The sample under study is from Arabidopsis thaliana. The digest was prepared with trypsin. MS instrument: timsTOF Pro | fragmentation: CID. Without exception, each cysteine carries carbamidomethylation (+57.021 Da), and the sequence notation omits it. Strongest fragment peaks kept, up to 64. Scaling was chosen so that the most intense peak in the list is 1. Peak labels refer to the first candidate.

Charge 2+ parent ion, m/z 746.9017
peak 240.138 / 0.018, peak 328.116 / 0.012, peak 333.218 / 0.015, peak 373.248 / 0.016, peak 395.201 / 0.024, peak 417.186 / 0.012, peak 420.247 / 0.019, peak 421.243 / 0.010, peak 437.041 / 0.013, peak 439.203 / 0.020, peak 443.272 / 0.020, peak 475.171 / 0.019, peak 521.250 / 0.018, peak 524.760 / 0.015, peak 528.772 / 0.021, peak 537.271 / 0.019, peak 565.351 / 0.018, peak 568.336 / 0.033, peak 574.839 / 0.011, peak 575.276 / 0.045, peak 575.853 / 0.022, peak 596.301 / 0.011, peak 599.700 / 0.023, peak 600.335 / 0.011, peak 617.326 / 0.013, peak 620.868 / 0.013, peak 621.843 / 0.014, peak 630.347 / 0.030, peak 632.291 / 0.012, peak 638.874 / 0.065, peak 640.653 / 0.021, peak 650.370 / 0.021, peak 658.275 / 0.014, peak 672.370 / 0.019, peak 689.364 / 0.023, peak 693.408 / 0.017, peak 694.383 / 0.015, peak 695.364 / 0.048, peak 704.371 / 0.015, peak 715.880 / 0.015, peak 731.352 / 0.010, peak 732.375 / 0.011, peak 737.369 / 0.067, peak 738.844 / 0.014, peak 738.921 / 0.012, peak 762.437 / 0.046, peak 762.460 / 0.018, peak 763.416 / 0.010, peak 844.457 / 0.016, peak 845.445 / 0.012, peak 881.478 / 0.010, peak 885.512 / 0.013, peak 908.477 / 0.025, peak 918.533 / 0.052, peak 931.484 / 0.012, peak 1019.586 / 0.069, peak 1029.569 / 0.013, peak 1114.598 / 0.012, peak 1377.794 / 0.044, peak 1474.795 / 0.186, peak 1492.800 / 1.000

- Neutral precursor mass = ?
  Evaluating 2 × (m/z − 1.00728) gives 1491.789 Da.

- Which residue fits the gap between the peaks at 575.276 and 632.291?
  Observed difference: 57.015. Matching residue: glycine (G). Residue mass: 57.021.

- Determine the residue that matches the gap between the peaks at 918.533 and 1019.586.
  The distance between the peaks is 101.053, which fits the residue mass of threonine (T), 101.048.

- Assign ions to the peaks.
  333.22 -> y3 | 420.25 -> y4 | 762.44 -> y8 | 918.53 -> y10 | 1019.59 -> y11 | 638.87 -> y13++ | 1377.79 -> y14 | 575.28 -> b5 | 632.29 -> b6 | 731.35 -> b7 | 844.46 -> b8 | 931.48 -> b9 | 537.27 -> b11++ | 630.35 -> y13-NH3++ | 328.12 -> b3-H2O | 528.77 -> b11-NH3++ | 1492.80 -> precursor

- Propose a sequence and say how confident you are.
  DTEKTGVLSAASSVK
How sure: 99%